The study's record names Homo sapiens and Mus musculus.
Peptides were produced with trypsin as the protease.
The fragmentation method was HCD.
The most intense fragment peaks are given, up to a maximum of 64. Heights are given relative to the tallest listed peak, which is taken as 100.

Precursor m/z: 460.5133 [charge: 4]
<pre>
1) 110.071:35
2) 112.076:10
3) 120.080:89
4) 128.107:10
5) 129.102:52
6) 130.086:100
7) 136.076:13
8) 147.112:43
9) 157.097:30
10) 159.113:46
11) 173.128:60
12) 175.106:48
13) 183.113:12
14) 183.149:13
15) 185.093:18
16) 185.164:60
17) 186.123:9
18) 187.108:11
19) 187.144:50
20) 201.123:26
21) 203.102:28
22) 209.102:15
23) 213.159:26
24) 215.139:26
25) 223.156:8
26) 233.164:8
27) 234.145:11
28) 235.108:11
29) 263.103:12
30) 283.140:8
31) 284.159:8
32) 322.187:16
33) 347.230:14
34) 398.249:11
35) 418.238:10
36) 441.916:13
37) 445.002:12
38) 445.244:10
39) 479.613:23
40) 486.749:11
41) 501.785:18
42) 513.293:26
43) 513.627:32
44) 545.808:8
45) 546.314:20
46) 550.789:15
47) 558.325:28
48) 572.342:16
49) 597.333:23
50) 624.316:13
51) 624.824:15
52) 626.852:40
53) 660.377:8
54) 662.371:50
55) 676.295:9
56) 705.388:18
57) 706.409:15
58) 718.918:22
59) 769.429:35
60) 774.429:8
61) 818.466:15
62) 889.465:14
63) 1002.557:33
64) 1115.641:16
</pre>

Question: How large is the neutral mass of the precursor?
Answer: From (m/z − 1.00728) × 4 we get 1838.024 Da.

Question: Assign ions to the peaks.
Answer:
110.071,H immonium
129.102,y1-H2O
130.086,y1-NH3
147.112,y1
173.128,int(TV-CO)
175.106,a2
183.113,int(TV-H2O)
185.093,b2-H2O
187.144,int(TL-CO)
201.123,int(TV)
203.102,b2
209.102,int(AH)
215.139,int(TL)
234.145,y2
284.159,b3-H2O
322.187,int(LAH)
347.230,y3
418.238,y11³⁺
441.916,y12³⁺
445.244,y8²⁺
479.613,y13³⁺
501.785,y9²⁺
513.293,y14³⁺
513.627,y14³⁺+i
546.314,y15³⁺
558.325,y10²⁺
626.852,y11²⁺
662.371,y12²⁺
718.918,y13²⁺
769.429,y14²⁺
889.465,y8
1002.557,y9
1115.641,y10

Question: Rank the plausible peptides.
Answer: TTVTLAHLLAAREDLSK 99%

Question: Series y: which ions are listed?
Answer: y1, y2, y3, y8, y9, y10, y11, y12, y13, y14 and y15.

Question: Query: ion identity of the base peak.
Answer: The signal at m/z 130.086 corresponds to y1-NH3, namely the last residue (K), charge 1+ after loss of ammonia.